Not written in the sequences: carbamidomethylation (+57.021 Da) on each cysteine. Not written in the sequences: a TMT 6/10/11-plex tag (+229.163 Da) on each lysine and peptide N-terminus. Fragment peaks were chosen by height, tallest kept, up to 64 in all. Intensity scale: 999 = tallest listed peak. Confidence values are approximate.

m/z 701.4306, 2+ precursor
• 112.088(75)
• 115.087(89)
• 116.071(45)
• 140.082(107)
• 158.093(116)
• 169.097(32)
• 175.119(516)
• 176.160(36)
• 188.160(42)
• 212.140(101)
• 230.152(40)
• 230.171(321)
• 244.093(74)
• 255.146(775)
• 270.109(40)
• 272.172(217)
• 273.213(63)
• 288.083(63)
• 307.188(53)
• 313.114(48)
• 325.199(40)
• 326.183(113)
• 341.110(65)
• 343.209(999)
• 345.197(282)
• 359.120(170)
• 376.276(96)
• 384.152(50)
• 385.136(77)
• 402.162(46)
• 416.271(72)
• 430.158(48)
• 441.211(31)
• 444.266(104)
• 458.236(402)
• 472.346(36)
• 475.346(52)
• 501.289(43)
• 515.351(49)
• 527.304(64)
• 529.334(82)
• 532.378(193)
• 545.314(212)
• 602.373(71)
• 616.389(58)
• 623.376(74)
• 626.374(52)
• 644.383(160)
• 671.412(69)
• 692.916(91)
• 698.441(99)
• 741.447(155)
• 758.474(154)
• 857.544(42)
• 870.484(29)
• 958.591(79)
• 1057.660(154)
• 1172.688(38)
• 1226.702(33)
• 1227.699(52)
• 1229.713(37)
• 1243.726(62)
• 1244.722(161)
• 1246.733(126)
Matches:
- DVTVPEKR: 99%
Chemical formula: C56[13C]8H110N14[15N]2O18
Calculated mass: 1400.8393 Da
Cleavages seen: 6 of 7
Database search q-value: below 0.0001
Protein: Titin (Ttn, A2ASS6)
Location: 13283-13290
Species: Mus musculus
Measured neutral mass: 1400.847 Da
Order not fixed by the main ion series: P5-E6
Interpreted peaks: 112.088 [Imm-R-NH3], 158.093 [y1-NH3], 175.119 [y1], 230.171 [tag ion], 345.197 [b1], 416.271 [a2], 444.266 [b2], 515.351 [y2-NH3], 527.304 [b3-H2O], 529.334 [y7++], 532.378 [y2], 545.314 [b3], 616.389 [a4], 626.374 [b4-H2O], 644.383 [b4], 692.916 [precursor-NH3++], 758.474 [y4], 857.544 [y5], 870.484 [b6], 958.591 [y6], 1057.660 [y7]

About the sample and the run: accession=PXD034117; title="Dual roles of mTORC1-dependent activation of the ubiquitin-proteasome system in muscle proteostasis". The origin of the sample is Mus musculus. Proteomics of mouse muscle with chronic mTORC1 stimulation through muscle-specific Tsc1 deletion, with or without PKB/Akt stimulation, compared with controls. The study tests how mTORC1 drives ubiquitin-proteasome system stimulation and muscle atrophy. Proteins were subjected to digestion with trypsin. Instrument used: Q Exactive HF.